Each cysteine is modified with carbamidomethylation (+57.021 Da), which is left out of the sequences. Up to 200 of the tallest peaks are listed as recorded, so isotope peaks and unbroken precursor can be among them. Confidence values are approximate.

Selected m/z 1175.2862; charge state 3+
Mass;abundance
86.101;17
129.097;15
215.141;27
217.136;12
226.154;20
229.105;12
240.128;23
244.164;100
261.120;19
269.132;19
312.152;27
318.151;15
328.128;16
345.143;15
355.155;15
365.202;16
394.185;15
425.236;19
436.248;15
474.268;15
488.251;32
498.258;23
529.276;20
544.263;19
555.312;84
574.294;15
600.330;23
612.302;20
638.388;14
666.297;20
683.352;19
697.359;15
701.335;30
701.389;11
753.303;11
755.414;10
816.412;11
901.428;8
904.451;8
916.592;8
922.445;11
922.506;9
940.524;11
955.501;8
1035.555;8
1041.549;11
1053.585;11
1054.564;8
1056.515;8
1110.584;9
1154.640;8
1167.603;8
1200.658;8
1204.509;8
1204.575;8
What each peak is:
244.164: y2
555.312: y5
940.524: y9
1041.549: y10
1154.640: y11
215.141: b2
701.335: b7
1110.584: b12
226.154: y2-H2O
922.506: y9-H2O
955.501: y19-NH3²⁺
498.258: b5-H2O
612.302: b6-H2O
922.445: b10-H2O
1035.555: b11-H2O
312.152: int(PVD)
345.143: int(TEN)
425.236: int(IPVD)
488.251: int(PYVQ)
ID: TIATENAPAAIGPYVQGVDLGSMIITSGQIPVDPK - about even, 60%

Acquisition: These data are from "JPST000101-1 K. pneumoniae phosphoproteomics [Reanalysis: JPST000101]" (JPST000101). The sample was prepared from Klebsiella pneumoniae. The sample: extract: phosphopeptide enrichment. Protease for the digest: trypsin. Measured on TripleTOF 5600.